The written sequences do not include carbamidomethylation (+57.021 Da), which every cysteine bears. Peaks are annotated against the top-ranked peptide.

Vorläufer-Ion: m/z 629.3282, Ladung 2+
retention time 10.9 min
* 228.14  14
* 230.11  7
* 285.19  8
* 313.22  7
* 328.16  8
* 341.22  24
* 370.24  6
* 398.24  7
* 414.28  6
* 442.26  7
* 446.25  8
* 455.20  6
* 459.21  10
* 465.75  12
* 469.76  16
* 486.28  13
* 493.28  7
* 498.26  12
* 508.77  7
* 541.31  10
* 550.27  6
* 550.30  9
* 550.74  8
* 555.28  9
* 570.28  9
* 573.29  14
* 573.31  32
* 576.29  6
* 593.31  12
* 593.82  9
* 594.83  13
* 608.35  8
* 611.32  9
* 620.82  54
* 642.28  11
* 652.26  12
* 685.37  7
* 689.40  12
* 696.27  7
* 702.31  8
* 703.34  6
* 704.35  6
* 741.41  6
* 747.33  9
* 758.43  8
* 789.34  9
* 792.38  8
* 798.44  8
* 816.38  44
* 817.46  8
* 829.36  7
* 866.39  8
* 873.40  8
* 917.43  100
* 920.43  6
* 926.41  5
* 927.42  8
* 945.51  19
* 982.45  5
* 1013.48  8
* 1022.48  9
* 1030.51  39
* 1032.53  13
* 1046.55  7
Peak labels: {"228.14": "b3", "341.22": "b4", "442.26": "b5", "459.21": "y8(2+)", "573.31": "y5", "593.82": "y11(2+)", "620.82": "prec-NH3(2+)", "816.38": "y7", "917.43": "y8", "1013.48": "y9-NH3", "1030.51": "y9"}
Peptide matches:
1) AGVLTNESTHTK, probability 0.90
Theoretical neutral mass: 1256.6361 Da
Error: +4.6 ppm
Intensity explained: 42%
Backbone bonds with an ion: 5 of 11
Protein's organism: Brucella abortus
Residues whose order the peaks leave open: G2-V3, N6-E7, S8-K12

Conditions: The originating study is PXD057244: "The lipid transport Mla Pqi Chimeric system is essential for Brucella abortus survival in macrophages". Organism: Brucella abortus. Conditions of this sample: material: cell lysate; extract: Strep-tag affinity pull-down of MpcA (MagStrep XT beads). Enzyme: trypsin. Source instrument: timsTOF Pro.